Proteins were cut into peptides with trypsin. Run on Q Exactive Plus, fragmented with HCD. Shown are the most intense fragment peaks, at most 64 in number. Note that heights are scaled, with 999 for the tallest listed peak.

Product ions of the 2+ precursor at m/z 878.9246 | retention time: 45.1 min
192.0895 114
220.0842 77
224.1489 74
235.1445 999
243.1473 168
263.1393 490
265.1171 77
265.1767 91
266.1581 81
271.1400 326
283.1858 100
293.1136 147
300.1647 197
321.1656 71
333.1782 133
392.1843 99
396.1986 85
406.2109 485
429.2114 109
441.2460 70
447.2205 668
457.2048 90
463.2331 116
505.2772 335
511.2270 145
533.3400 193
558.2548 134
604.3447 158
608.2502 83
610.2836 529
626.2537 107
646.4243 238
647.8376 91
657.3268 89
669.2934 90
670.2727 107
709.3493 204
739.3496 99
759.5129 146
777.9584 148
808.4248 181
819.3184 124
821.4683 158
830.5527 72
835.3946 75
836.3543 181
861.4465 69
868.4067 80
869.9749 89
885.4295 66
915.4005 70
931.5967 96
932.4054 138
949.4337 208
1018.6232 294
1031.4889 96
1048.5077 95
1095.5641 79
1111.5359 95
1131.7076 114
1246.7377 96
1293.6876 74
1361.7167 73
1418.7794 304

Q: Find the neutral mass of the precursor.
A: Computed: 1755.835 Da. Method: (m/z − 1.00728) × 2.

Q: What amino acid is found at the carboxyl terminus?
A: Glutamate, written E.

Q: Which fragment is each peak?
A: y3 +K(+114.04)GE = 447.2205; y4 +Y = 610.2836; y5 +V = 709.3493; y6 +V = 808.4248; b2 +VY = 263.1393; b3 +E = 392.1843; b5 +TD = 608.2502; b7 +NN = 836.3543; b8 +I = 949.4337; b9 +V = 1048.5077; y3-H2O = 429.2114; y12-NH3++ = 739.3496; b7-NH3 = 819.3184; b8-NH3 = 932.4054; a2 = 235.1445; internal NNIV = 441.2460; internal DNNI = 457.2048; internal YK(+114.04)G = 463.2331; internal VYK(+114.04) = 505.2772; internal VVYK(+114.04) = 604.3447

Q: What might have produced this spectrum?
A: VYETDNNIVVYK(+114.04)GE, very strong

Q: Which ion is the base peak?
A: The peak at m/z 235.1445 belongs to a2, i.e. the first 2 residues (VY), charge 1+, minus CO.

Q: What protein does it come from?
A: 6-pyruvoyl tetrahydrobiopterin synthase (PTS, Q03393), residues 132 to 145.

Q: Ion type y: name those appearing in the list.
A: y3, y4, y5 and y6.

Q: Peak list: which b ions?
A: b2, b3, b5, b7, b8 and b9.